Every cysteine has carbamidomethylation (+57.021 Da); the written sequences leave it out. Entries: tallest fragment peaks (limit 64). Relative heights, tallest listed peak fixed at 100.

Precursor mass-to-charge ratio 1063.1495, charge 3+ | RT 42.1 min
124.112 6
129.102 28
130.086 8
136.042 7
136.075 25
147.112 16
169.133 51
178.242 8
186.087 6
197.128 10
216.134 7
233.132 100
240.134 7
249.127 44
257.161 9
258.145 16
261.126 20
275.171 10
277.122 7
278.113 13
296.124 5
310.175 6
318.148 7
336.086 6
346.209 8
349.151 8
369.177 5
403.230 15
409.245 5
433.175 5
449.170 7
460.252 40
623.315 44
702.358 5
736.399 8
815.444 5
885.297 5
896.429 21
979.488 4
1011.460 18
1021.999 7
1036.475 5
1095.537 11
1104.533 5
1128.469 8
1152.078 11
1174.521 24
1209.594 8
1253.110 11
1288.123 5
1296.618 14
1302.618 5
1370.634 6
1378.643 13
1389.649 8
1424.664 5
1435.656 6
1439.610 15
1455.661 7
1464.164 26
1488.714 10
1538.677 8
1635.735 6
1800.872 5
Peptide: M[Oxidation]IGDM[Dioxidation]SSDIFSRPVDVSKYDCIYGGAQK
Est. probability: 90%
Formula: C135H211N35O48S3; Theoretical neutral mass: 3186.4308 Da; Precursor error: -1.3 ppm; Intensity explained: 72%; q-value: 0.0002; From protein: Phosphoserine aminotransferase (serC, A0A2D3L5L3)
Fragment assignments: 129.102 = y1-H2O; 130.086 = y1-NH3; 136.075 = imm Y; 147.112 = y1; 186.087 = internal GGA; 197.128 = b2-CH4SO; 216.134 = internal SK; 233.132 = a2; 257.161 = y2-H2O; 258.145 = y2-NH3; 261.126 = b2; 275.171 = y2; 278.113 = internal YGG; 318.148 = b3; 336.086 = internal GDM[Dioxidation]; 346.209 = y3; 349.151 = internal YGGA; 369.177 = b4-CH4SO; 403.230 = y4; 433.175 = b4; 449.170 = internal IGDM[Dioxidation]; 460.252 = y5; 623.315 = y6; 736.399 = y7; 885.297 = b8; 896.429 = y8; 1011.460 = y9; 1021.999 = y18^2; 1095.537 = y19^2; 1152.078 = y20^2; 1174.521 = y10; 1209.594 = y21^2; 1253.110 = y22^2; 1296.618 = y23^2; 1302.618 = y11; 1389.649 = y12; 1435.656 = y25^2; 1455.661 = y26-NH3^2; 1464.164 = y26^2; 1488.714 = y13; 1635.735 = b15-CH4SO

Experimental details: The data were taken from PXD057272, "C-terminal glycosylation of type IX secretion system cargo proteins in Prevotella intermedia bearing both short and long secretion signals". Origin (species): Prevotella intermedia ATCC 25611 = DSM 20706. Sample details: strain: ATCC 25611; medium: brain-heart infusion and tryptic soy broth with hemin, vitamin K and cysteine; time: 24 h growth. The digest was prepared with trypsin. MS instrument: Orbitrap Fusion Lumos.